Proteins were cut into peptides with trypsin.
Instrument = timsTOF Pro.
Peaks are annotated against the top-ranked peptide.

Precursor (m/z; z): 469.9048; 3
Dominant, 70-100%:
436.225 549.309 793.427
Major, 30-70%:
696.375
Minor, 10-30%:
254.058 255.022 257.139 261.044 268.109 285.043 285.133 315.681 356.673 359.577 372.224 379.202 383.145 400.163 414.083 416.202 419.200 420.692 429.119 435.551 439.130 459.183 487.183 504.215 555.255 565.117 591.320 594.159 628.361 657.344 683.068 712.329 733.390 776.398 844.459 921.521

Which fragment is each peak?
y3 +GFR (379.20), y4 +G (436.23), y5 +L (549.31), y6 +F (696.38), y7 +P (793.43), y8 +K (921.52), b4 (487.18), b6 +KP (712.33), b6²⁺ (356.67), y4-NH3 (419.20), y7-NH3 (776.40), int FH-CO (257.14), int FH (285.13)

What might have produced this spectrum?
SDFHKPFLGGFR (99%)

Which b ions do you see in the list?
b4 and b6.

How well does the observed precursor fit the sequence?
With a calculated m/z of 469.9104, the error comes to -12.0 ppm.

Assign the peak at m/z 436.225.
mz=436.225; ion=y4; description=the last 4 residues (GGFR), charge 1+